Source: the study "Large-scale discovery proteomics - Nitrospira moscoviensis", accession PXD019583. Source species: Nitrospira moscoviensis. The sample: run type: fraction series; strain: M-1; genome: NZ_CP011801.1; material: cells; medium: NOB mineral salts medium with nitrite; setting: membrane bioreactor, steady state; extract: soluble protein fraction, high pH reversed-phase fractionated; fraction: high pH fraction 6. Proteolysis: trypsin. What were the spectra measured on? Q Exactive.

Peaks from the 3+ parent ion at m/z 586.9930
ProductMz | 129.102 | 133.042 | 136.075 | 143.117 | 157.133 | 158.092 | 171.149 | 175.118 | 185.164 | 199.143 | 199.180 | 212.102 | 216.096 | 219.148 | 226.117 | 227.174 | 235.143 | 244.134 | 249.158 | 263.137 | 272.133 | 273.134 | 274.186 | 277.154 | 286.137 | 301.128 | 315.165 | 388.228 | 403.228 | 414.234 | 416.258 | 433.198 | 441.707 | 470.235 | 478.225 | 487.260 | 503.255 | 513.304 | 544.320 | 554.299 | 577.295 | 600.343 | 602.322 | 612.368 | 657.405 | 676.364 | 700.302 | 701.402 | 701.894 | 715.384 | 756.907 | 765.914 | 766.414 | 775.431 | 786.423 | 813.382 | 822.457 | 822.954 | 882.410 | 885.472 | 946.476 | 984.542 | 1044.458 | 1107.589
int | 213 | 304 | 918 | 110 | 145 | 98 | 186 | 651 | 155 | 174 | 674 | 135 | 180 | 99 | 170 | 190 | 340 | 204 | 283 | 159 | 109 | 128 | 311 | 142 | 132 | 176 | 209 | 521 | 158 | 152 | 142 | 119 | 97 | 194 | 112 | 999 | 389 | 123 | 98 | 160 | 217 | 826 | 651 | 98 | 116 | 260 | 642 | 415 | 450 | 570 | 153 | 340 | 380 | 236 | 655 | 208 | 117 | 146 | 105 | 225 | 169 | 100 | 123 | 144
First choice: YVSQVVVVVADLPQSR
ID confidence: 99%
Modifications: none
Molecular formula: C79H131N21O24
Theoretical neutral mass: 1757.9676 Da
Mass error: -5.9 ppm
Matched intensity: 35%
Protein match: DUF4136 domain-containing protein (NITMOv2_0893, A0A0K2G8P2)
Stretches of unproven order: Y1-V2, S3-Q4, V9-D11, P13-S15
What each peak is: 487.260 is y4, 136.075 is Y immonium, 600.343 is y5, 175.118 is y1, 235.143 is a2, 676.364 is b6, 775.431 is b7, 885.472 is y8, 577.295 is b5, 315.165 is internal VSQ, 244.134 is y4(2+), 470.235 is y4-17, 263.137 is b2, 414.234 is internal VSQV, 286.137 is internal VAD, 478.225 is b4, 984.542 is y9, 158.092 is y1-17